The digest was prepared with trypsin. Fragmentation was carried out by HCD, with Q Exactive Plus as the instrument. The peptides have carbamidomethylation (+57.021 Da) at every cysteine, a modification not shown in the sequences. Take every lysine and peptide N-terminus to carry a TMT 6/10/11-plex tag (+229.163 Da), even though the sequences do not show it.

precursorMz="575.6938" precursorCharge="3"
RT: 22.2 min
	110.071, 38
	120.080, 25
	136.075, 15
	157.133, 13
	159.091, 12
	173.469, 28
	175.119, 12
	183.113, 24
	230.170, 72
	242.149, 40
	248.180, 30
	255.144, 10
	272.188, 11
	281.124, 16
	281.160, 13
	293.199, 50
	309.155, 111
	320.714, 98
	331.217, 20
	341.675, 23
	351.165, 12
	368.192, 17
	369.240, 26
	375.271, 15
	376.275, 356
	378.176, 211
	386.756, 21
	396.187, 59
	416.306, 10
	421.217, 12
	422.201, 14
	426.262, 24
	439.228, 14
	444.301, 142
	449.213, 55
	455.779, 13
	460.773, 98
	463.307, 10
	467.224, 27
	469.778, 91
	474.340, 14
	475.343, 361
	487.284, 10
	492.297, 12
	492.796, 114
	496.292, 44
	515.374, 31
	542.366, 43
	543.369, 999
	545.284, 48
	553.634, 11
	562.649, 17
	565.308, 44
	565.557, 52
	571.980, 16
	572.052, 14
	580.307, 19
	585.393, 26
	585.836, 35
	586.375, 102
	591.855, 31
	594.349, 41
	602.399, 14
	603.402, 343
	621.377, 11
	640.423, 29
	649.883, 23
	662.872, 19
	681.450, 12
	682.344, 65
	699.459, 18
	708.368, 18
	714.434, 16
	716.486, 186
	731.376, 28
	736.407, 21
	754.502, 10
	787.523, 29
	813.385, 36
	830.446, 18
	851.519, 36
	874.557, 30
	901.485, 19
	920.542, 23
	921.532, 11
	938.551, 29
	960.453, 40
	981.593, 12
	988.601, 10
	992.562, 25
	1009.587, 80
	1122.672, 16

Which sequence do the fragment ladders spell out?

The 3+ precursor ion, m/z 575.6938, has neutral mass 1724.060 Da.

In the y series, reading runs from the C-terminus and begins at water plus a proton (19.018):
y1 376.275: +357.257 = K(+229.16)
y2 475.343: +99.068 = V
y3 603.402: +128.059 = Q
y4 716.486: +113.084 = L/I
y5 787.523: +71.037 = A
y6 874.557: +87.034 = S
y7 988.601: +114.044 = N
From: last y ion; to: whole peptide (MH+); difference: 736.47 = residues left unassigned

b ladder, read from the N-terminal end, beginning with a proton (1.007):
b1 331.217: +330.210 = T with the terminal +229.16
b2 444.301: +113.084 = L/I
b3 543.369: +99.068 = V
b4 640.423: +97.054 = P
b6 851.519: +211.096 = a gap, perhaps N + P
b7 938.551: +87.032 = S
b8 1009.587: +71.036 = A
b9 1122.672: +113.085 = L/I
The last b ion falls 584.38 short of MH+ minus water, which corresponds to residues left unassigned

From b 640.423, y 988.601 and the neutral mass: 97.05 = P

The matched peptide reads TIVPPNSALQVK and has a calculated mass of 1724.060 Da. Telling L from I takes more than these masses.

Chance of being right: 0.99
Fragment ions: [(230.17, "tag ion"), (242.15, "int(LQ)"), (309.16, "int(PPN)"), (331.22, "b(1)"), (376.28, "y(1)"), (396.19, "int(PPNS)"), (416.31, "a(2)"), (444.30, "b(2)"), (467.22, "int(PPNSA)"), (475.34, "y(2)"), (515.37, "a(3)"), (543.37, "b(3)"), (580.31, "int(PPNSAL)"), (585.39, "y(3)-H2O"), (586.38, "y(3)-NH3"), (591.86, "y(9)++"), (603.40, "y(3)"), (640.42, "b(4)"), (699.46, "y(4)-NH3"), (716.49, "y(4)"), (787.52, "y(5)"), (851.52, "b(6)"), (874.56, "y(6)"), (920.54, "b(7)-H2O"), (921.53, "b(7)-NH3"), (938.55, "b(7)"), (981.59, "a(8)"), (988.60, "y(7)"), (992.56, "b(8)-NH3"), (1009.59, "b(8)"), (1122.67, "b(9)")]